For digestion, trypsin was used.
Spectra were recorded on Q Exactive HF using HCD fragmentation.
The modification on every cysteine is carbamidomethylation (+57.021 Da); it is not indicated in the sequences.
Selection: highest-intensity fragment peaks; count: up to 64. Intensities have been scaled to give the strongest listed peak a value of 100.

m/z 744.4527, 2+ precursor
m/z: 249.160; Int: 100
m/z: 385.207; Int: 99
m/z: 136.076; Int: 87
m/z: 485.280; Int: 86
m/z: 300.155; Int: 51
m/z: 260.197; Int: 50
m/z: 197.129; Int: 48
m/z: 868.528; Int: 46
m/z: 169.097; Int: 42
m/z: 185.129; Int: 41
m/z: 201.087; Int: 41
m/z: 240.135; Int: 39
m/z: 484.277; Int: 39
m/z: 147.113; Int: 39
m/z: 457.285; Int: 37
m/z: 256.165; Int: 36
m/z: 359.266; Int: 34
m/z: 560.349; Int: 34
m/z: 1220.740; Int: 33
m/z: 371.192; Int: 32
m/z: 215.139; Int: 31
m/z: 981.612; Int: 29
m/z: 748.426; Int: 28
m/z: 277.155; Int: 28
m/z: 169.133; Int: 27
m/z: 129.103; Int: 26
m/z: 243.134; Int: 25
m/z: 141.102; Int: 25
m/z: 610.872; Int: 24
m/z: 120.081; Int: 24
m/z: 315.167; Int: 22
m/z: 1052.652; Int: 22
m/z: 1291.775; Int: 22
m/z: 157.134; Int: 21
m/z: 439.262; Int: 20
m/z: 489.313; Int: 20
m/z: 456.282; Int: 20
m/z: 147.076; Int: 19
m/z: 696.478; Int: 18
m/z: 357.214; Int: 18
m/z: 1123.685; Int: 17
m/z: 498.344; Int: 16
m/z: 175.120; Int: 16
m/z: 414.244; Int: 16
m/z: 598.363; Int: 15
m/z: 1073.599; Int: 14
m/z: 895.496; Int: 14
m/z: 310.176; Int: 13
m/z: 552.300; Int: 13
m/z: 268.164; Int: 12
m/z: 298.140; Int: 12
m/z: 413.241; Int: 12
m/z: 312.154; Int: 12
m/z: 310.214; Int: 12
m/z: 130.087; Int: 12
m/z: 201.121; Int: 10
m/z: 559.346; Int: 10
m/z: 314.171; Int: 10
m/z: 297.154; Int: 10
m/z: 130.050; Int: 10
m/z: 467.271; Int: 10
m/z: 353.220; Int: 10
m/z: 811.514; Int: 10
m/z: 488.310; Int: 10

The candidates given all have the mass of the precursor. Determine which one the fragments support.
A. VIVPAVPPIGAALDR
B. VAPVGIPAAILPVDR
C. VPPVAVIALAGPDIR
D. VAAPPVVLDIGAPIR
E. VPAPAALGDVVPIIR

VPAPAALGDVVPIIR, choice E. Compare the matched b and y ions: 1 for A, 4 for B, 3 for C, 2 for D and 13 for E.

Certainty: firm
Ion assignments: 169.133: a2; 175.120: y1; 197.129: b2; 268.164: b3; 498.344: y4; 610.872: y12++; 696.478: y6; 811.514: y7; 868.528: y8; 981.612: y9; 1052.652: y10; 1123.685: y11; 1220.740: y12; 1291.775: y13